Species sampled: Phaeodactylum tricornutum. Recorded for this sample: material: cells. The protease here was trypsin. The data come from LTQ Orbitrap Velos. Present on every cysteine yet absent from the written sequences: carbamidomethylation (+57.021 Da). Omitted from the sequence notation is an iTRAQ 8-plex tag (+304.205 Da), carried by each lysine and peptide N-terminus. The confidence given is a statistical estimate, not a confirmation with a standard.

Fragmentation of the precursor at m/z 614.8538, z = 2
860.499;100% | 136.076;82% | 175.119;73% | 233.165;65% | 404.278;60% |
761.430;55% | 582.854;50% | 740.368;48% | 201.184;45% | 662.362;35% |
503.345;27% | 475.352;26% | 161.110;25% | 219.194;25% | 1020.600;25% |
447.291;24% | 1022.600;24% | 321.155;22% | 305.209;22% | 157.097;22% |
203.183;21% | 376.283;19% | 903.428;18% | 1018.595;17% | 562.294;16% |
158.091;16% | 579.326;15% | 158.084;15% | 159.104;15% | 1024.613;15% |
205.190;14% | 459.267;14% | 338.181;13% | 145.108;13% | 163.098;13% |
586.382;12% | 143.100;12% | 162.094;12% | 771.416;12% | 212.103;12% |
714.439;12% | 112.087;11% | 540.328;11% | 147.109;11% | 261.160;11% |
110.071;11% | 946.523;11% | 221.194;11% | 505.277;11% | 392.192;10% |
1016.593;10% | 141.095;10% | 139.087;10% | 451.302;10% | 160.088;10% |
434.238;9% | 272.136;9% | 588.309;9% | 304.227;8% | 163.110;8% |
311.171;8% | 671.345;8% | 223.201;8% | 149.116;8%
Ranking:
#1 VVM[+15.9949]QLYR (prob. 0.99)
Modifications: oxidation on M3
Chemical formula: C48[13C]7H93N14[15N]O14S
Precursor error: -1.8 ppm
Intensity explained: 42%
Backbone bonds with an ion: 5 of 6
From protein: peptidylprolyl isomerase (PTTT1_LOCUS36602, A0A8J9X4R7)
Location: 331-337
Species: Phaeodactylum tricornutum
Measured neutral mass: 1227.693 Da
Stretches of unproven order: Q4-L5
Assignments:
860.499;100% [?] | 136.076;82% [imm Y] | 175.119;73% [y1] | 233.165;65% [?] | 404.278;60% [b1] |
761.430;55% [b4-NH3] | 582.854;50% [prec-CH4SO²⁺] | 740.368;48% [?] | 201.184;45% [?] | 662.362;35% [y5-CH4SO] |
503.345;27% [b2] | 475.352;26% [a2] | 161.110;25% [?] | 219.194;25% [?] | 1020.600;25% [?] |
447.291;24% [?] | 1022.600;24% [?] | 321.155;22% [y2-NH3] | 305.209;22% [whole tag] | 157.097;22% [?] |
203.183;21% [?] | 376.283;19% [a1] | 903.428;18% [?] | 1018.595;17% [?] | 562.294;16% [y4-NH3] |
158.091;16% [y1-NH3] | 579.326;15% [y4] | 158.084;15% [?] | 159.104;15% [?] | 1024.613;15% [?] |
205.190;14% [?] | 459.267;14% [?] | 338.181;13% [y2] | 145.108;13% [?] | 163.098;13% [?] |
586.382;12% [b3-CH4SO] | 143.100;12% [?] | 162.094;12% [?] | 771.416;12% [?] | 212.103;12% [?] |
714.439;12% [b4-CH4SO] | 112.087;11% [imm R-NH3] | 540.328;11% [?] | 147.109;11% [?] | 261.160;11% [?] |
110.071;11% [?] | 946.523;11% [?] | 221.194;11% [?] | 505.277;11% [?] | 392.192;10% [?] |
1016.593;10% [?] | 141.095;10% [?] | 139.087;10% [?] | 451.302;10% [?] | 160.088;10% [?] |
434.238;9% [y3-NH3] | 272.136;9% [?] | 588.309;9% [?] | 304.227;8% [?] | 163.110;8% [?] |
311.171;8% [?] | 671.345;8% [?] | 223.201;8% [?] | 149.116;8% [?]